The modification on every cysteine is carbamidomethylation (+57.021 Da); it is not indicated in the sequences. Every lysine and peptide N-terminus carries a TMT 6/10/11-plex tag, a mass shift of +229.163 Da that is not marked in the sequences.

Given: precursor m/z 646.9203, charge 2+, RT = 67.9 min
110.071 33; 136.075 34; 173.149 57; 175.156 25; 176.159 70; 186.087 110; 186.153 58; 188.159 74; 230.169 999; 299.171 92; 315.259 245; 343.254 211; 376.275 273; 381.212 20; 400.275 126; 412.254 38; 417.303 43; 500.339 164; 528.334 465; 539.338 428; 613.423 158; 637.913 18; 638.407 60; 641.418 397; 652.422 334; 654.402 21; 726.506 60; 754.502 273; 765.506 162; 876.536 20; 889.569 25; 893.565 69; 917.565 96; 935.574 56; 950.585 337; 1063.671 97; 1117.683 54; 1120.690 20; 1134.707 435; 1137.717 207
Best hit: IGQIIYK
How sure: 0.95
Other contenders: nothing close
Molecular formula: C56[13C]8H107N11[15N]2O14
Calculated monoisotopic mass: 1291.8270 Da
Precursor error: -0.7 ppm
Bond coverage: 6 of 6
Order not shown by the fragments: none
Peak identities:
| m/z | ion |
|---|---|
| 136.075 | imm. Y |
| 186.087 | internal GQ |
| 230.169 | intact tag |
| 299.171 | internal GQI |
| 315.259 | a1 |
| 343.254 | b1 |
| 376.275 | y1 |
| 400.275 | b2 |
| 412.254 | internal GQII |
| 500.339 | a3 |
| 528.334 | b3 |
| 539.338 | y2 |
| 613.423 | a4 |
| 637.913 | precursor-18^2+ |
| 638.407 | precursor-17^2+ |
| 641.418 | b4 |
| 652.422 | y3 |
| 726.506 | a5 |
| 754.502 | b5 |
| 765.506 | y4 |
| 876.536 | y5-17 |
| 889.569 | a6 |
| 893.565 | y5 |
| 917.565 | b6 |
| 950.585 | y6 |

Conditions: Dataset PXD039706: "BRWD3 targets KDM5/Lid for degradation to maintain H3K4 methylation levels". Origin (species): Drosophila melanogaster. Sample details: material: embryos; time: 18-24 h after egg laying; extract: anti-HA immunoprecipitation; mixed conditions: BRWD3-HA IP and Oregon-R control IP, 3 replicates each. Digestion was done with trypsin. The spectra come from Orbitrap Fusion, and fragmentation was by HCD.